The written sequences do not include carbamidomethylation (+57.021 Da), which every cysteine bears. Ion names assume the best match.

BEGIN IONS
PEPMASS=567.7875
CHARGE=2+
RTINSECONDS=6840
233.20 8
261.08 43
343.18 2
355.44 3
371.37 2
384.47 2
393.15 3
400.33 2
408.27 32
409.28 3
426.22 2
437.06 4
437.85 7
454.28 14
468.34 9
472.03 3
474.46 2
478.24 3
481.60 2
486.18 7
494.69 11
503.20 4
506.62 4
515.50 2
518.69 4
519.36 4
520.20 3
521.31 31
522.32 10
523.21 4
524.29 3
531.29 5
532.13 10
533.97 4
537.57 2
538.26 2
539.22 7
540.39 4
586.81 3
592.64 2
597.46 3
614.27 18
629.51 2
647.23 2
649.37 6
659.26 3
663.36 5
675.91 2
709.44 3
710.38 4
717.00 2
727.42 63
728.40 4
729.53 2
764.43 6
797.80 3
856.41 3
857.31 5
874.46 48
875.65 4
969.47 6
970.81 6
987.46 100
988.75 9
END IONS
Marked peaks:
y2 +IE 261.08
y3 +F 408.27
y4 +I 521.31
y5 +Q 649.37
y6 +D 764.43
b5 486.18
b6 +Q 614.27
b7 +I 727.42
b8 +F 874.46
b9 +I 987.46
b5-18 468.34
b7-18 709.44
b7-17 710.38
b8-18 856.41
b8-17 857.31
b9-18 969.47
a4 343.18
y3 13C 409.28
y4 13C 522.32
b7 13C 728.40
b8 13C 875.65
Candidate: AEGLDQIFIE (0.99)
Chemical formula: C51H79N11O18
Precursor error: -0.0 ppm
Cleavages seen: 6 of 9
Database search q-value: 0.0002
Protein match: 3-isopropylmalate dehydratase (leu2, O14289)
Species: Schizosaccharomyces pombe
Neutral mass: 1133.560 Da
Order not shown by the fragments: A1-L4

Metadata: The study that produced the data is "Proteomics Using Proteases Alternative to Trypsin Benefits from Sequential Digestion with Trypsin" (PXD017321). The biological material was derived from Schizosaccharomyces pombe OY26. Note that the data were acquired on LTQ Orbitrap Elite with CID fragmentation. Fragments were measured at unit resolution, so match them within 0.5 m/z.